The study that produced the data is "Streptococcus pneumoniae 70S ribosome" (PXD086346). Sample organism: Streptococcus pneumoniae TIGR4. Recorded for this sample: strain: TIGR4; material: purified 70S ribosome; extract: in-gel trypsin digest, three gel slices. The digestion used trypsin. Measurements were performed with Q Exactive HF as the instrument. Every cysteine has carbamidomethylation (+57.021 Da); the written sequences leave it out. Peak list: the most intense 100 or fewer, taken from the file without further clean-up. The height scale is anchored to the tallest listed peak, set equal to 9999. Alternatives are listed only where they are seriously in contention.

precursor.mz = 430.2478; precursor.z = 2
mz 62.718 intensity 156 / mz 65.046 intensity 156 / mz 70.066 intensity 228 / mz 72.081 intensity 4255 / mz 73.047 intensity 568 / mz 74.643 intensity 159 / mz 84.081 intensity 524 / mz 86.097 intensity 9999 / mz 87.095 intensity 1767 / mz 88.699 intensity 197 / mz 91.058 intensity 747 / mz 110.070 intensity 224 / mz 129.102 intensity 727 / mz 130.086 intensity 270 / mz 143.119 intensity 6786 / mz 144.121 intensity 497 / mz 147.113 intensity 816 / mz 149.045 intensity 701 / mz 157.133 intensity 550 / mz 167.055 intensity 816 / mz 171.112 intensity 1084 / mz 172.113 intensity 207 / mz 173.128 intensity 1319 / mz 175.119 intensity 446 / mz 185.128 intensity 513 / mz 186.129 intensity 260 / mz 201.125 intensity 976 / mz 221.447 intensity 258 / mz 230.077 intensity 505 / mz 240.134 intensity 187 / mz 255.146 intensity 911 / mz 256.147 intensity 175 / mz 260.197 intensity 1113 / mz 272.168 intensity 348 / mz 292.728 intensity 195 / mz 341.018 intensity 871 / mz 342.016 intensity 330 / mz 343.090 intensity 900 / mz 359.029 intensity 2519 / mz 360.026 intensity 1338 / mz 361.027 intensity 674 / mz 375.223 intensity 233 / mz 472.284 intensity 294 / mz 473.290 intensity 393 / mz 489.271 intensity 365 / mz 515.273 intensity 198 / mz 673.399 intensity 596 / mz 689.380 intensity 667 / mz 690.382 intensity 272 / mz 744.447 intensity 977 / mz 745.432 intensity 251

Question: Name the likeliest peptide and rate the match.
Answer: AVSLNDIK (0.98)

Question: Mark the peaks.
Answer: y1 (147.11), y2 (260.20), y3 (375.22), y4 (489.27), y6 (689.38), b2 (171.11), y1-H2O (129.10), y1-NH3 (130.09), b3-H2O (240.13), a2 (143.12), int(SL-CO) (173.13), int(SL) (201.13), int(ND) (230.08), Imm-V (72.08), Imm-K-NH3 (84.08), Imm-L/I (86.10), a2 13C (144.12), b2 13C (172.11), y6 13C (690.38)

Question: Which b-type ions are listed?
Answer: b2.

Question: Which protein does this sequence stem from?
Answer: ATP synthase gamma chain (atpG, Q97PT5), residues 2 to 9.

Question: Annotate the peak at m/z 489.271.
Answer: The peak at m/z 489.271 is assigned to y4, which represents the last 4 residues (NDIK), charge 1+.

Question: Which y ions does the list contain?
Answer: y1, y2, y3, y4 and y6.